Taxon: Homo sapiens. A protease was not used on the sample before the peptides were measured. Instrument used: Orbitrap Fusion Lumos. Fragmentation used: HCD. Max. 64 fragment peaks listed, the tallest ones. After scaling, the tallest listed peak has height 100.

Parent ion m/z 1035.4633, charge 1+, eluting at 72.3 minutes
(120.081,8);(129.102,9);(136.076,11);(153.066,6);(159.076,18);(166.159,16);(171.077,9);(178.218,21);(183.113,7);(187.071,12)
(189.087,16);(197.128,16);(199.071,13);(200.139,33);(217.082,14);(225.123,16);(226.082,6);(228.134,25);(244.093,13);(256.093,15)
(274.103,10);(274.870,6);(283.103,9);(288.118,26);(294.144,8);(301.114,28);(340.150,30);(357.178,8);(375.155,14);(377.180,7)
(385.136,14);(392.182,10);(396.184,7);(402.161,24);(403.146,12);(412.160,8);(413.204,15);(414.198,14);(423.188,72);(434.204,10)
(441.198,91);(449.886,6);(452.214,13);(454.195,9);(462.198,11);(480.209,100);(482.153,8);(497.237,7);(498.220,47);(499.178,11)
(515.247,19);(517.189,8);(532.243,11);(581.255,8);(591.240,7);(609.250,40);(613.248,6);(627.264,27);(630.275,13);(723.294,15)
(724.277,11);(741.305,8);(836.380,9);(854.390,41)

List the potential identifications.
1) [Gln->pyro-Glu]-QIDTGENLY, 99%

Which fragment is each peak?
| m/z | ion |
|---|---|
| 136.076 | imm(Y) |
| 159.076 | int. TG |
| 187.071 | int. GE |
| 189.087 | int. DT-CO |
| 197.128 | a2+ |
| 199.071 | int. DT-H2O |
| 200.139 | int. NL-CO |
| 217.082 | int. DT |
| 225.123 | b2+ |
| 226.082 | int. EN-H2O |
| 228.134 | int. NL |
| 244.093 | int. EN |
| 256.093 | int. DTG-H2O |
| 274.103 | int. DTG |
| 283.103 | int. GEN-H2O |
| 288.118 | int. TGE |
| 301.114 | int. GEN |
| 340.150 | b3+ |
| 357.178 | int. ENL |
| 402.161 | int. TGEN |
| 403.146 | int. DTGE |
| 413.204 | a4+ |
| 414.198 | int. GENL |
| 423.188 | b4-H2O+ |
| 441.198 | b4+ |
| 480.209 | b5-H2O+ |
| 498.220 | b5+ |
| 609.250 | b6-H2O+ |
| 627.264 | b6+ |
| 723.294 | b7-H2O+ |
| 724.277 | b7-NH3+ |
| 741.305 | b7+ |
| 836.380 | b8-H2O+ |
| 854.390 | b8+ |